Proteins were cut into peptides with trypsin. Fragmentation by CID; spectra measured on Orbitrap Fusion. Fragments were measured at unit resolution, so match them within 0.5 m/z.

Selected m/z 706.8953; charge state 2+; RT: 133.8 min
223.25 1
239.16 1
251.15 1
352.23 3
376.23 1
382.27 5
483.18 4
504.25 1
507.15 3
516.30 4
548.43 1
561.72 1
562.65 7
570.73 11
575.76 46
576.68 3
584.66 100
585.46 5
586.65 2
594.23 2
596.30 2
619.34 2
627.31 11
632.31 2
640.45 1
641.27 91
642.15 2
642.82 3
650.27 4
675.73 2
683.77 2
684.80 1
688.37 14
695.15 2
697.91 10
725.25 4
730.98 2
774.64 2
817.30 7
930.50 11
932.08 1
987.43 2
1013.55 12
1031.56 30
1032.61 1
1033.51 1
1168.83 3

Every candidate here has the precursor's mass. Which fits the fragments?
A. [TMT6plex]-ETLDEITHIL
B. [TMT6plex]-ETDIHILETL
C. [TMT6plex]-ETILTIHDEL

Choice A, [TMT6plex]-ETLDEITHIL. Matched b and y ions stand at 11 for A, 4 for B and 3 for C.

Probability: 99%
Assigned peaks: y_3 (382.27), y_4 (483.18), b_8-18^2+ (575.76), b_8^2+ (584.66), b_9^2+ (641.27), b_4 (688.37), precursor-18^2+ (697.91), y_6 (725.25), b_5 (817.30), b_6 (930.50), b_7-18 (1013.55), b_7 (1031.56), b_7 iso1 (1032.61), b_8 (1168.83)